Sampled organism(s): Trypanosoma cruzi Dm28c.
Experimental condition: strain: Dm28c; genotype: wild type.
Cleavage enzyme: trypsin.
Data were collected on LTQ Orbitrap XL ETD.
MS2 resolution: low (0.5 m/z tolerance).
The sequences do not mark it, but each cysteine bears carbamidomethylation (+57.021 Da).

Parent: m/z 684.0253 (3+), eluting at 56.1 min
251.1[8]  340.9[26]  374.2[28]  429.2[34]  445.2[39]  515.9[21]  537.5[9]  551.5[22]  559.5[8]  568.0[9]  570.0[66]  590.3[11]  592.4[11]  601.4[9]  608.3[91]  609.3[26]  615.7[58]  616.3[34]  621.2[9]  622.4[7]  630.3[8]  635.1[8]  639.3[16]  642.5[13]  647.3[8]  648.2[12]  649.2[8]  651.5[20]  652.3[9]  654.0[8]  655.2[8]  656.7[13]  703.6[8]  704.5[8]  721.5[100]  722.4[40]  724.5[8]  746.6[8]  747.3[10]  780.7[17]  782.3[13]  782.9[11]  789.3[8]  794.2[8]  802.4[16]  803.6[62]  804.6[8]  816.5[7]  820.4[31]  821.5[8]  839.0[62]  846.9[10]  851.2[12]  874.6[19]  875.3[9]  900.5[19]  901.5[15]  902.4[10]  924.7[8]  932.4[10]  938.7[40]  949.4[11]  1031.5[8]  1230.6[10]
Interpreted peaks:
mz,ion
251.1,b2
374.2,y3
445.2,y4
515.9,b9++
551.5,b10++
590.3,y5-H2O
592.4,b5
608.3,y5
609.3,y5 isotope
615.7,b11++
721.5,y6
722.4,y6 isotope
802.4,b7
803.6,b14++
820.4,y7
821.5,y7 isotope
839.0,b15++
874.6,b16++
900.5,y16++
938.7,b17++
949.4,y8
1230.6,b11
Peptide: LHPDEPIVEAEVIYAAQR
Match confidence: very strong, 99%
Chemical formula: C92H144N24O29
Calculated mass: 2049.0531 Da
Precursor error: +0.5 ppm
Backbone bonds with an ion: 12 of 17
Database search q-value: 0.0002
Protein match: Glycerol-3-phosphate dehydrogenase (TCDM_07435, V5AUH1)
Protein positions: 613-630
Taxon: Trypanosoma cruzi
Observed mass: 2049.054 Da
Order taken from the database: L1-H2, P3-E5, P6-I7, V8-E9